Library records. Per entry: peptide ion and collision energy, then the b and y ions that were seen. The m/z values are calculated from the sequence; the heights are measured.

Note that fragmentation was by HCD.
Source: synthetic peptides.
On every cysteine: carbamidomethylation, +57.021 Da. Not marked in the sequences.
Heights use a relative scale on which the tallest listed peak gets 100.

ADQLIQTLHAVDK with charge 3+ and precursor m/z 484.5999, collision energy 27
512.793 <100> <y9(2+)>
569.335 <80> <y10(2+)>
783.436 <60> <y7>
456.251 <60> <y8(2+)>
187.071 <56> <b2>
315.130 <50> <b3>
911.495 <46> <y8>
682.388 <25> <y6>
633.364 <22> <y11(2+)>
432.245 <22> <y4>
1024.579 <21> <y9>
262.140 <19> <y2>
428.214 <19> <b4>
392.222 <18> <y7(2+)>
147.113 <18> <y1>
690.878 <17> <y12(2+)>
285.156 <8> <y5(2+)>
361.208 <4> <y3>
1137.663 <4> <y10>

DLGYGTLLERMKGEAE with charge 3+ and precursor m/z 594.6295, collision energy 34
229.118 <100> <b2>
777.385 <54> <y14(2+)>
148.060 <53> <y1>
667.343 <42> <y12(2+)>
286.140 <26> <b3>
1062.525 <16> <y9>
219.098 <16> <y2>
748.874 <13> <y13(2+)>
949.441 <10> <y8>
588.308 <10> <y10(2+)>
638.832 <9> <y11(2+)>
1175.609 <6> <y10>
820.398 <6> <y7>
1333.678 <4> <y12>

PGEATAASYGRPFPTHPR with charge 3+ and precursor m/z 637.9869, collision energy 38
907.950 <100> <y17(2+)>
155.081 <59> <b2>
851.452 <56> <y7>
284.124 <54> <b3>
814.918 <51> <y15(2+)>
779.400 <49> <y14(2+)>
728.876 <38> <y13(2+)>
272.172 <32> <y2>
693.357 <30> <y12(2+)>
879.440 <25> <y16(2+)>
355.161 <19> <b4>
175.119 <19> <y1>
607.331 <16> <y5>
657.839 <14> <y11(2+)>
409.231 <7> <y3>
614.323 <6> <y10(2+)>
532.791 <3> <y9(2+)>
754.399 <3> <y6>
1158.554 <2> <b12>
504.280 <2> <y8(2+)>
456.209 <2> <b5>

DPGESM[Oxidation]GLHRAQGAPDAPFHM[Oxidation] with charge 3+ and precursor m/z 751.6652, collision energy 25
818.363 <100> <b16(2+)>
618.270 <65> <y5>
975.942 <60> <b19(2+)>
648.294 <58> <b12(2+)>
853.881 <57> <b17(2+)>
303.112 <53> <y2>
712.323 <50> <b14(2+)>
830.350 <49> <y7>
927.922 <45> <y17(2+)>
657.306 <45> <y12(2+)>
399.151 <44> <b4>
725.836 <38> <y13(2+)>
810.889 <29> <y15(2+)>
760.849 <27> <b15(2+)>
166.053 <26> <y1>
547.233 <13> <y4>
1044.471 <13> <b20(2+)>
548.746 <13> <b10(2+)>
270.108 <12> <b3>
940.383 <12> <b9>
884.406 <11> <y16(2+)>
213.087 <10> <b2>

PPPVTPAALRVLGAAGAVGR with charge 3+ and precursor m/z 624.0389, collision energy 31
838.502 <100> <y18(2+)>
689.917 <39> <y15(2+)>
740.441 <25> <y16(2+)>
887.028 <23> <y19(2+)>
195.113 <14> <b2>
789.976 <10> <y17(2+)>
658.363 <5> <y8>
175.119 <3> <y1>
391.234 <2> <b4>
492.282 <2> <b5>
641.391 <2> <y14(2+)>
771.447 <2> <y9>
530.305 <1> <y6>
601.342 <1> <y7>
870.516 <1> <y10>
731.409 <1> <b8>
459.267 <1> <y5>
770.454 <1> <b17(2+)>
500.801 <1> <b10(2+)>
605.873 <1> <y13(2+)>
819.988 <1> <b18(2+)>
570.354 <1> <y12(2+)>
292.166 <1> <b3>